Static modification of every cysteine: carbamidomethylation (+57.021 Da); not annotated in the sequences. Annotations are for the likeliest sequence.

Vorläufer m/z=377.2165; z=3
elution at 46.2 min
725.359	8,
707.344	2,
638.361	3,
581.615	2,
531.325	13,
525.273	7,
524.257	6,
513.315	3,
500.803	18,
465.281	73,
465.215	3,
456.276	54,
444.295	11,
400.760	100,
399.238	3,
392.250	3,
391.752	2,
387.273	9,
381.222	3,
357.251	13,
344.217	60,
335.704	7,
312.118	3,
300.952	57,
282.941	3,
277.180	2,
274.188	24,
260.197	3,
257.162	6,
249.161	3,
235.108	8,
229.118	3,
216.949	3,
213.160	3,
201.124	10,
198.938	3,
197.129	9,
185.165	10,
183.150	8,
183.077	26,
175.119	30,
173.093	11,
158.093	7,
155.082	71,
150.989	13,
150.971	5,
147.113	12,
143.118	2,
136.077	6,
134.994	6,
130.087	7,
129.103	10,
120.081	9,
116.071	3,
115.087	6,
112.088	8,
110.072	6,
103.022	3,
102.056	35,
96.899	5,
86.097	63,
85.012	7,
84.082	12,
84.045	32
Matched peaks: 84.045 (imm(E-H2O)), 86.097 (imm(L/I)), 102.056 (a1), 112.088 (imm(R-NH3)), 158.093 (y1-NH3), 173.093 (a2), 175.119 (y1), 183.077 (b2-H2O), 185.165 (int. IV-CO), 213.160 (int. IV), 257.162 (y2-NH3), 274.188 (y2), 312.118 (b3-H2O), 335.704 (y6-NH3 2+), 344.217 (y6 2+), 381.222 (int. ELR-H2O), 387.273 (y3), 391.752 (y7-H2O 2+), 392.250 (y7-NH3 2+), 399.238 (int. ELR), 400.760 (y7 2+), 444.295 (y4), 456.276 (y8-H2O 2+), 465.281 (y8 2+), 500.803 (y9 2+), 513.315 (y5-H2O), 531.325 (y5), 725.359 (b7-H2O)
Match: EAELRSGIVR
Certainty: 99%
Close rivals: none
Monoisotopic mass: 1128.6251 Da; Precursor mass error: +2.3 ppm; Matched intensity: 65%; Bond coverage: 9 of 9; From protein: Long-chain-fatty-acid--CoA ligase 1 (Acsl1, P41216); Location: 399-408; Neutral mass: 1128.628 Da

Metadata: Sampled organism(s): Mus musculus. Conditions of this sample: material: primary hepatocytes; genotype: liver-specific Cluh knockout. Digestion: trypsin. Spectra from Q Exactive, fragmentation method HCD.